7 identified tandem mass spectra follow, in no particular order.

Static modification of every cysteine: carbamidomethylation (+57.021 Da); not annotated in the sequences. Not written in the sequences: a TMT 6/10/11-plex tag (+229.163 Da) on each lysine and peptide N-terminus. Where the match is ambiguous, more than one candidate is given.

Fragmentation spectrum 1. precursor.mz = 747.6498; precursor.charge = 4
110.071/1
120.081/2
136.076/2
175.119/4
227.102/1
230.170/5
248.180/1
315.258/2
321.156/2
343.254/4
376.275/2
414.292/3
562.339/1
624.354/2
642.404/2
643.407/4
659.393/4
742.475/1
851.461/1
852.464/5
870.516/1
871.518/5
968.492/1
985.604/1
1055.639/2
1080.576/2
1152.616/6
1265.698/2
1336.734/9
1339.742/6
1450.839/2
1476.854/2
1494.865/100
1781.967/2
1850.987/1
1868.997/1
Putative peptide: MAIQVDKFNFESFPESPGEK
Estimated confidence: fairly high
Modifications: only the fixed ones
Mass error: -0.6 ppm
Protein match: Trafficking protein particle complex subunit 9 (TRAPPC9, Q96Q05)
Species: Homo sapiens
Fragment ions: 120.081 is Imm-F | 230.170 is whole tag | 376.275 is y_1 | 562.339 is y_3 | 659.393 is y_4 | 1781.967 is b_11 | 1850.987 is b_12-H2O | 1868.997 is b_12

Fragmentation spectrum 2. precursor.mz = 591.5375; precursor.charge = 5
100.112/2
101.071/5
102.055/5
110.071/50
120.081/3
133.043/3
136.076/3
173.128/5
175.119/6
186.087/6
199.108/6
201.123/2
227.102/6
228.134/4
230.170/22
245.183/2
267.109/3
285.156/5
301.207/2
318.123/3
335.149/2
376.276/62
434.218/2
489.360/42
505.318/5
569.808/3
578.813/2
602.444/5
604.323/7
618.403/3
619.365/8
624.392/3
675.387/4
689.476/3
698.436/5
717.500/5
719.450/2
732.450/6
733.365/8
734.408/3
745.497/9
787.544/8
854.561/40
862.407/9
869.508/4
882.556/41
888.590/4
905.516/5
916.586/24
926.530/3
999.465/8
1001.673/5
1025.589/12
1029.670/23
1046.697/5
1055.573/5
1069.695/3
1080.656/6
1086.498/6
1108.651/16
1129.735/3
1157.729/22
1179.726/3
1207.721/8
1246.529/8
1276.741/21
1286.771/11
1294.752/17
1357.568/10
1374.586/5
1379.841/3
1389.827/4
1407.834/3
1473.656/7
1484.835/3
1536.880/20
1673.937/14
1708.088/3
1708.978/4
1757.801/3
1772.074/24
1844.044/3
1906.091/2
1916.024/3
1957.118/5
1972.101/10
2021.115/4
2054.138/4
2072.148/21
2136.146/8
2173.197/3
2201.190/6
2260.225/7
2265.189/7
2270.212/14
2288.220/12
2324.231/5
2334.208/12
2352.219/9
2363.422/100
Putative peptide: SLKELQEM(+15.99)DKDDESLIK
Estimated confidence: high
Modifications: oxidation on M8
Mass error: +0.4 ppm
Protein match: Rho GDP-dissociation inhibitor 2 (ARHGDIB, P52566)
Species: Homo sapiens
Fragment ions: 101.071 is Imm-Q | 102.055 is Imm-E | 230.170 is whole tag | 245.183 is y_2^2 | 376.276 is y_1 | 489.360 is y_2 | 602.444 is y_3 | 689.476 is y_4 | 787.544 is b_3 | 888.590 is a_4 | 916.586 is b_4 | 1001.673 is a_5 | 1029.670 is b_5 | 1129.735 is a_6 | 1157.729 is b_6 | 1286.771 is b_7 | 1484.835 is b_9-CH4SO | 1906.091 is b_10 | 1957.118 is b_11-CH4SO | 2021.115 is b_11 | 2072.148 is b_12-CH4SO | 2136.146 is b_12 | 2201.190 is b_13-CH4SO | 2265.189 is b_13 | 2288.220 is b_14-CH4SO | 2324.231 is a_14 | 2334.208 is b_14-H2O | 2352.219 is b_14

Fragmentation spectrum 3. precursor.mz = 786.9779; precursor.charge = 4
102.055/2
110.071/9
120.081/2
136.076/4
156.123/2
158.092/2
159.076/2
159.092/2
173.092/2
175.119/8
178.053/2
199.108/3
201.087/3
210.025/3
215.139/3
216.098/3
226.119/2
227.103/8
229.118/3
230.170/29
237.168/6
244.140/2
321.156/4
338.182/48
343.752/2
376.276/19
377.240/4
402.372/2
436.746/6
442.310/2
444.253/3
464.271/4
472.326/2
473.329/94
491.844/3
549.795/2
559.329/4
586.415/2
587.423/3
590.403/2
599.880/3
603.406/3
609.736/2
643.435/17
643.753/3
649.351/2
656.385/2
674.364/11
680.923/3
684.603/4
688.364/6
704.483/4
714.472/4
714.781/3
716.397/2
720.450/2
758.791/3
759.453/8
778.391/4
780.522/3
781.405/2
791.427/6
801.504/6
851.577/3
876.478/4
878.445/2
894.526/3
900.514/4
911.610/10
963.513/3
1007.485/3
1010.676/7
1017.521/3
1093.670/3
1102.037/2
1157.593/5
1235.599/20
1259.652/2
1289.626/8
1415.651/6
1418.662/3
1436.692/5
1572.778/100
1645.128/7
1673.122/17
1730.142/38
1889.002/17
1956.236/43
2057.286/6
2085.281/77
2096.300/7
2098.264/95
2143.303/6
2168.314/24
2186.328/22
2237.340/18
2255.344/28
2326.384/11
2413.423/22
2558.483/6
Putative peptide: KKPRPPPALGPEETSASAGLPK
Estimated confidence: high
Modifications: only the fixed ones
Mass error: -0.5 ppm
Protein match: Protein SET (SET, Q01105)
Species: Homo sapiens
Fragment ions: 102.055 is Imm-E | 159.076 is int. SA | 199.108 is int. PE-CO | 216.098 is int. SAG | 227.103 is int. PE | 230.170 is whole tag | 237.168 is y_2^2 | 376.276 is y_1 | 473.329 is y_2 | 586.415 is y_3 | 587.423 is b_1 | 609.736 is b_11^3 | 643.435 is y_4 | 714.472 is y_5 | 780.522 is b_8^2 | 801.504 is y_6 | 1093.670 is b_14^2 | 1645.128 is a_9 | 1673.122 is b_9 | 1730.142 is b_10 | 1956.236 is b_12 | 2057.286 is a_13 | 2085.281 is b_13 | 2168.314 is b_14-H2O | 2186.328 is b_14 | 2255.344 is b_15-H2O | 2326.384 is b_16-H2O | 2413.423 is b_17-H2O | 2558.483 is y_21

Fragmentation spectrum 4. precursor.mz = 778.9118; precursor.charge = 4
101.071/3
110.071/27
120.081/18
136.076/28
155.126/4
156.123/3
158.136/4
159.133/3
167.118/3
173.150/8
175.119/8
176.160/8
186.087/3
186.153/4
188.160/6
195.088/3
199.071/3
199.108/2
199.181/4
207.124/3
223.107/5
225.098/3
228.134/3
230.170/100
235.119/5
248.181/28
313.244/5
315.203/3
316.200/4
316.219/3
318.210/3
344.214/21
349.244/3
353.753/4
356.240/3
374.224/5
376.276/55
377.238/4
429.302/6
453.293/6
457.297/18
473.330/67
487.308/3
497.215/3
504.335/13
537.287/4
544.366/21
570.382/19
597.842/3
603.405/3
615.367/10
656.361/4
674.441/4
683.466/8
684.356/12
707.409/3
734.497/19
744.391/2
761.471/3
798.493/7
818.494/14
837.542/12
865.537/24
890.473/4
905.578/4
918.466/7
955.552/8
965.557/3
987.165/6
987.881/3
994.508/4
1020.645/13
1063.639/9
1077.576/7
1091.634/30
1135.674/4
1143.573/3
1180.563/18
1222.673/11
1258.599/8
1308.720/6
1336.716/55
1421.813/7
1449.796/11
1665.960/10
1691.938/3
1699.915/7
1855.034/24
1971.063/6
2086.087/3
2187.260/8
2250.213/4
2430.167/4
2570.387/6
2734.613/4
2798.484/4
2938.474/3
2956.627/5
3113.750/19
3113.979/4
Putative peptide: NLLIDDDDDFSTIRDDTGKEK
Estimated confidence: high
Modifications: only the fixed ones
Mass error: +0.0 ppm
Protein match: Ubiquitin carboxyl-terminal hydrolase 40 (USP40, Q9NVE5)
Species: Homo sapiens
Fragment ions: 120.081 is Imm-F | 230.170 is whole tag | 316.219 is a_1 | 344.214 is b_1 | 376.276 is y_1 | 429.302 is a_2 | 457.297 is b_2 | 487.308 is y_2-H2O | 570.382 is b_3 | 683.466 is b_4 | 798.493 is b_5 | 1020.645 is y_5 | 1135.674 is y_6 | 1143.573 is b_8 | 1258.599 is b_9 | 1855.034 is y_12 | 2430.167 is y_17

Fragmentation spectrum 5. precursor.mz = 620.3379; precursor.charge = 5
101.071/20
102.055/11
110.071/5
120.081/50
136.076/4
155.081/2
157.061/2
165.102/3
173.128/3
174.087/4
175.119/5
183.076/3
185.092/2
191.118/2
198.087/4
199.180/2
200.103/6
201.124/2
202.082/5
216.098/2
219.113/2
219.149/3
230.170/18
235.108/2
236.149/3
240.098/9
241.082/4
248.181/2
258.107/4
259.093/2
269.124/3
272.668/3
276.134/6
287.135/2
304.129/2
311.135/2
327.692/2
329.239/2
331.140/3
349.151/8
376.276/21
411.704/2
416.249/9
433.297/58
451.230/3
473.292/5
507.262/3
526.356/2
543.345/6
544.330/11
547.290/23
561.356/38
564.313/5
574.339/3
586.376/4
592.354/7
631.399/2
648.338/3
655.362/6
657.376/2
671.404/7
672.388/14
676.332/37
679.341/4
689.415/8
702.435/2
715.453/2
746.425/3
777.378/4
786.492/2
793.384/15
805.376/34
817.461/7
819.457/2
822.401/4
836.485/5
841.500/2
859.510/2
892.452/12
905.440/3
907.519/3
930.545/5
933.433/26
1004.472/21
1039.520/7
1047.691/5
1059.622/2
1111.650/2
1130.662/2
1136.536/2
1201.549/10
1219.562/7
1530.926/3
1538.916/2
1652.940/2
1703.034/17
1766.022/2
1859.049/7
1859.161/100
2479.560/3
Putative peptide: WMEEQAQSLIDKTTAAFQQGK
Estimated confidence: high
Modifications: only the fixed ones
Mass error: +0.3 ppm
Protein match: U1 small nuclear ribonucleoprotein C (SNRPC, P09234)
Species: Homo sapiens
Fragment ions: 101.071 is Imm-Q | 102.055 is Imm-E | 120.081 is Imm-F | 173.128 is int. SL-CO | 191.118 is int. AF-CO | 198.087 is int. QS-H2O | 200.103 is int. QA | 201.124 is int. SL | 216.098 is int. QS | 219.113 is int. AF | 230.170 is whole tag | 240.098 is int. EQ-H2O | 241.082 is int. EE-H2O | 258.107 is int. EQ | 259.093 is int. EE | 269.124 is int. AQS-H2O | 272.668 is y_3-NH3^2 | 276.134 is int. FQ | 287.135 is int. AQS | 376.276 is y_1 | 416.249 is b_1 | 433.297 is y_2 | 473.292 is int. DK | 543.345 is y_3-H2O | 544.330 is y_3-NH3 | 547.290 is b_2 | 561.356 is y_3 | 574.339 is int. DKT | 586.376 is int. IDK | 631.399 is int. KTTA | 648.338 is a_3 | 671.404 is y_4-H2O | 672.388 is y_4-NH3 | 676.332 is b_3 | 689.415 is y_4 | 777.378 is a_4 | 805.376 is b_4 | 819.457 is y_5-NH3 | 836.485 is y_5 | 905.440 is a_5 | 907.519 is y_6 | 933.433 is b_5 | 1004.472 is b_6 | 1201.549 is b_8-H2O | 1219.562 is b_8 | 1652.940 is y_11 | 1766.022 is y_12

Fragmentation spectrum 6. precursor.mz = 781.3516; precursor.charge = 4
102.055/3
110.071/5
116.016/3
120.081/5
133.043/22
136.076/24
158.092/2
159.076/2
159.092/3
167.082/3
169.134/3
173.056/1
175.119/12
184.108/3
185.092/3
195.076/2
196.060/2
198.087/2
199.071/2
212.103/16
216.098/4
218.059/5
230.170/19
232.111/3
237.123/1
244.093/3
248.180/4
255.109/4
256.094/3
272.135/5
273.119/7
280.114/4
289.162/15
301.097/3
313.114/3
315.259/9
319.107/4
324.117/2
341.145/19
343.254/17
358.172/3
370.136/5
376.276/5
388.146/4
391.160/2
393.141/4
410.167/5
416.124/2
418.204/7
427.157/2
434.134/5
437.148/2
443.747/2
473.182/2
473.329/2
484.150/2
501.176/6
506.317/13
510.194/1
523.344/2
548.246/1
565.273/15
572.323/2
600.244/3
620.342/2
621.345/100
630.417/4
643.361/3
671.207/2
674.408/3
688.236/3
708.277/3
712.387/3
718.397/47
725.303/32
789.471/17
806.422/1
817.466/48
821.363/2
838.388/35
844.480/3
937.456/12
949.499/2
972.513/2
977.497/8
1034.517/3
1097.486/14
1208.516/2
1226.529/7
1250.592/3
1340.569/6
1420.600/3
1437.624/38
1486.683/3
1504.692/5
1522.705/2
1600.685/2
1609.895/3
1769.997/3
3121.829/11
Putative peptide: IYDPVCGTDGNTYPNECVLCFENR
Estimated confidence: high
Modifications: only the fixed ones
Mass error: -0.3 ppm
Protein match: Serine protease inhibitor Kazal-type 1 (SPINK1, P00995)
Species: Homo sapiens
Fragment ions: 102.055 is Imm-E | 120.081 is Imm-F | 133.043 is Imm-C(cam) | 136.076 is Imm-Y | 158.092 is y_1-NH3 | 159.076 is int. GT | 173.056 is int. DG | 175.119 is y_1 | 184.108 is int. PN-CO | 198.087 is int. NT-H2O | 212.103 is int. PN | 216.098 is int. NT | 218.059 is int. CG | 230.170 is whole tag | 244.093 is int. NE | 255.109 is int. GNT-H2O | 272.135 is y_2-NH3 | 273.119 is int. GNT | 289.162 is y_2 | 301.097 is int. CGT-H2O | 315.259 is a_1 | 319.107 is int. CGT | 341.145 is int. PNE | 343.254 is b_1 | 388.146 is int. TDGN | 391.160 is int. FEN | 418.204 is y_3 | 434.134 is int. CGTD | 437.148 is int. CFE | 501.176 is int. PNEC | 506.317 is b_2 | 548.246 is y_4-NH3 | 565.273 is y_4 | 600.244 is int. PNECV | 621.345 is b_3 | 708.277 is y_5-NH3 | 718.397 is b_4 | 725.303 is y_5 | 789.471 is a_5 | 817.466 is b_5 | 821.363 is y_6-NH3 | 838.388 is y_6 | 937.456 is y_7 | 949.499 is a_6 | 977.497 is b_6 | 1034.517 is b_7 | 1097.486 is y_8 | 1208.516 is y_9-H2O | 1226.529 is y_9 | 1250.592 is b_9 | 1340.569 is y_10 | 1420.600 is y_11-NH3 | 1437.624 is y_11 | 1504.692 is b_12-H2O | 1522.705 is b_12 | 1600.685 is y_12

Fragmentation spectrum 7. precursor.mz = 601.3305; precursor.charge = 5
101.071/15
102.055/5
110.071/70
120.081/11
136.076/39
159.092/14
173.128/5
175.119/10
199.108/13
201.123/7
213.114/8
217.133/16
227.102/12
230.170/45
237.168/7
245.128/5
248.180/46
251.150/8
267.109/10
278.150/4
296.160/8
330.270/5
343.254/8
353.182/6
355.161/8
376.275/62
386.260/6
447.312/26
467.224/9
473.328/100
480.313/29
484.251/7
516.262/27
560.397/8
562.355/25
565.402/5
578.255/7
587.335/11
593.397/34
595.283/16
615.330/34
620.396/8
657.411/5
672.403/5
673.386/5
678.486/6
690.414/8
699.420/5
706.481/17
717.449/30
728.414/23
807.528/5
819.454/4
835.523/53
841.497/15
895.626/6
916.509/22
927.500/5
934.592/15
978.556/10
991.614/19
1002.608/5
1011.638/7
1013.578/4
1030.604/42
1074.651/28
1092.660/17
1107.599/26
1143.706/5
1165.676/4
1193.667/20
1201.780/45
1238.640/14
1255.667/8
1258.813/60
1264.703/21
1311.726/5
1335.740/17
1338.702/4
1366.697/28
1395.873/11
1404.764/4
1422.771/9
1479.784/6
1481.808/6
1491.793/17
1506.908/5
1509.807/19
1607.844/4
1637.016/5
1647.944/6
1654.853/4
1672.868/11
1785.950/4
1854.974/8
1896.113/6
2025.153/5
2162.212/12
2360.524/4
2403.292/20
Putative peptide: QSNNKYAASSYLSLTPEQWK
Estimated confidence: high
Modifications: only the fixed ones
Mass error: +1.4 ppm
Fragment ions: 101.071 is Imm-Q | 102.055 is Imm-E | 136.076 is Imm-Y | 159.092 is Imm-W | 230.170 is whole tag | 355.161 is int. PEQ | 376.275 is y_1 | 562.355 is y_2 | 672.403 is y_3-H2O | 673.386 is y_3-NH3 | 690.414 is y_3 | 819.454 is y_4 | 916.509 is y_5 | 1002.608 is a_5 | 1013.578 is b_5-NH3 | 1030.604 is b_5 | 1165.676 is a_6 | 1193.667 is b_6 | 1264.703 is b_7 | 1335.740 is b_8 | 1404.764 is b_9-H2O | 1422.771 is b_9 | 1481.808 is a_10 | 1491.793 is b_10-H2O | 1509.807 is b_10 | 1654.853 is b_11-H2O | 1672.868 is b_11 | 1785.950 is b_12 | 1854.974 is b_13-H2O

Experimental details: This one is from Homo sapiens. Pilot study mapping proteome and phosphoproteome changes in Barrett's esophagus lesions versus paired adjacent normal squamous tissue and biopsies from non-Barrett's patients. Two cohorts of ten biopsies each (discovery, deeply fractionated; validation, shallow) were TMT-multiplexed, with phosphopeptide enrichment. The protease here was trypsin. The data come from Q Exactive HF-X. Peaks come from MaxQuant's processed lists, in which most multiply charged fragments are given as 1+.